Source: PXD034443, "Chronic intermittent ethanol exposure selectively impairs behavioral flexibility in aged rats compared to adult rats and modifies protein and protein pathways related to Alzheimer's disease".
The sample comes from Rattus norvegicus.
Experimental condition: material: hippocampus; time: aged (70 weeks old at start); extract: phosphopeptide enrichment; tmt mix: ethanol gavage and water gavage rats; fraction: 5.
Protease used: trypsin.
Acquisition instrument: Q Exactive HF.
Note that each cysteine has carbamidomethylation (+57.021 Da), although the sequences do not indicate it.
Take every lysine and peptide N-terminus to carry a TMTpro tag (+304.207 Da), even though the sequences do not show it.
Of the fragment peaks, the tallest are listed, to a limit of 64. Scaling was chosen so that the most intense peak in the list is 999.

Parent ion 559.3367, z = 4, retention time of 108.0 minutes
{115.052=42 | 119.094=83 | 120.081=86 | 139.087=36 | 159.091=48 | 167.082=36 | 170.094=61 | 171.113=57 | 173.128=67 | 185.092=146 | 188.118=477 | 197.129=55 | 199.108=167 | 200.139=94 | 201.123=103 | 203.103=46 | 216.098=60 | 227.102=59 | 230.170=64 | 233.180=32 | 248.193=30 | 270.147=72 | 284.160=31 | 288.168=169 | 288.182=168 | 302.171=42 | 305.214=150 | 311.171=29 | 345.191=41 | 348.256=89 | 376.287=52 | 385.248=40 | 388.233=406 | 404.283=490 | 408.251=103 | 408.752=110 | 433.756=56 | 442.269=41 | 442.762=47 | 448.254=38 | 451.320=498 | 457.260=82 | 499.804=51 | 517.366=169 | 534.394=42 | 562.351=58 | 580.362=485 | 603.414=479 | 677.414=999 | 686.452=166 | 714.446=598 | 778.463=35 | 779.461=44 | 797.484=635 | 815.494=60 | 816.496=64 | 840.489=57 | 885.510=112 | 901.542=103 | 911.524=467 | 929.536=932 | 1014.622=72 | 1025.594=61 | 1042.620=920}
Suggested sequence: VIS(-h2o)QTNLITTVTPEK
P(correct): 80%
Next best: VISQT(-h2o)NLITTVTPEK (10%)
Same sequence; the site is what is uncertain.
Peaks accounted for, taking the likeliest candidate:
ion	m/z
y3	677.414
b6	929.536
b7	1042.620
b5-H2O	797.484
b4	714.446
y1	451.320
b1	404.283
y2	580.362
b6-H2O	911.524
b2	517.366
TP internal	199.108
a4	686.452
tag ion	305.214
TT-H2O internal	185.092
a6	901.542
TV internal	201.123
a7	1014.622
TV-CO internal	173.128
b5 M+1	816.496
b7-NH3	1025.594
b5	815.494
TN internal	216.098
PE internal	227.102
y2-H2O	562.351
TP-CO internal	171.113
a1	376.287
TT internal	203.103
TTV internal	302.171
y4	778.463
TTV-H2O internal	284.160
IS(-h2o)Q internal	311.171